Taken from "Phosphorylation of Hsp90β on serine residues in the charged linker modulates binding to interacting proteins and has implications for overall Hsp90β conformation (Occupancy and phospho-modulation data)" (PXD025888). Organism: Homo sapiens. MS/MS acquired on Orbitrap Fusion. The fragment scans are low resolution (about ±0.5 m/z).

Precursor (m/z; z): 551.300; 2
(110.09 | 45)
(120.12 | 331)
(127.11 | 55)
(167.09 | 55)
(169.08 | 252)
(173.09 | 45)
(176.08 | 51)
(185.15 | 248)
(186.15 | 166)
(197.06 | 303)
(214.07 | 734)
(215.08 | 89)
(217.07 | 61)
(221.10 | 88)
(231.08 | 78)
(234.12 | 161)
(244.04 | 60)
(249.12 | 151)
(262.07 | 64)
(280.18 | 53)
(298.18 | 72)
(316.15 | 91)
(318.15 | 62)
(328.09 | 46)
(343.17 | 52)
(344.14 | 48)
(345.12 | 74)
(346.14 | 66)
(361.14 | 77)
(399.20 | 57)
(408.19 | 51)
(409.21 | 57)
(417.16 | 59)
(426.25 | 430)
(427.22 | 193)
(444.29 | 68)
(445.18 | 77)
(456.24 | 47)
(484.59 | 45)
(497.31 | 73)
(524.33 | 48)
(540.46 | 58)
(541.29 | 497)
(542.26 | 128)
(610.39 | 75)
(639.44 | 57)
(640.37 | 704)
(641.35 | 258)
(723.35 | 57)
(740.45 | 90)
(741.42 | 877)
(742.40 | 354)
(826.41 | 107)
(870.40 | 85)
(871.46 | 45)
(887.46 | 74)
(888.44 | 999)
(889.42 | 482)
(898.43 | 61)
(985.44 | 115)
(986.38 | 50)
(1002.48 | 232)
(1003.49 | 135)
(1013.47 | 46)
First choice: VNFTVDQIR[Label:13C(6)15N(4)]
Conf.: 99%
Modifications: a heavy SILAC label on R9 | Molecular formula: C42[13C]6H78N10[15N]4O15 | Theoretical neutral mass: 1100.5854 Da | Protein: Elongation factor 2 (EEF2, P13639) | Location: 2-10 | Species: Homo sapiens | Neutral mass: 1100.585 Da
Assigned peaks:
(110.09 | 45) <unknown>
(120.12 | 331) <F immonium>
(127.11 | 55) <unknown>
(167.09 | 55) <y1-H2O>
(169.08 | 252) <unknown>
(173.09 | 45) <unknown>
(176.08 | 51) <unknown>
(185.15 | 248) <y1>
(186.15 | 166) <unknown>
(197.06 | 303) <b2-NH3>
(214.07 | 734) <b2>
(215.08 | 89) <unknown>
(217.07 | 61) <unknown>
(221.10 | 88) <unknown>
(231.08 | 78) <unknown>
(234.12 | 161) <unknown>
(244.04 | 60) <unknown>
(249.12 | 151) <unknown>
(262.07 | 64) <unknown>
(280.18 | 53) <y2-H2O>
(298.18 | 72) <y2>
(316.15 | 91) <unknown>
(318.15 | 62) <unknown>
(328.09 | 46) <unknown>
(343.17 | 52) <b3-H2O>
(344.14 | 48) <unknown>
(345.12 | 74) <unknown>
(346.14 | 66) <unknown>
(361.14 | 77) <b3>
(399.20 | 57) <unknown>
(408.19 | 51) <y3-H2O>
(409.21 | 57) <y3-NH3>
(417.16 | 59) <unknown>
(426.25 | 430) <y3>
(427.22 | 193) <unknown>
(444.29 | 68) <b4-H2O>
(445.18 | 77) <b4-NH3>
(456.24 | 47) <unknown>
(484.59 | 45) <unknown>
(497.31 | 73) <unknown>
(524.33 | 48) <y4-NH3>
(540.46 | 58) <unknown>
(541.29 | 497) <y4>
(542.26 | 128) <unknown>
(610.39 | 75) <unknown>
(639.44 | 57) <unknown>
(640.37 | 704) <y5>
(641.35 | 258) <y5 M+1>
(723.35 | 57) <y6-H2O>
(740.45 | 90) <unknown>
(741.42 | 877) <y6>
(742.40 | 354) <y6 M+1>
(826.41 | 107) <unknown>
(870.40 | 85) <y7-H2O>
(871.46 | 45) <unknown>
(887.46 | 74) <unknown>
(888.44 | 999) <y7>
(889.42 | 482) <y7 M+1>
(898.43 | 61) <unknown>
(985.44 | 115) <y8-NH3>
(986.38 | 50) <y8-NH3 M+1>
(1002.48 | 232) <y8>
(1003.49 | 135) <y8 M+1>
(1013.47 | 46) <unknown>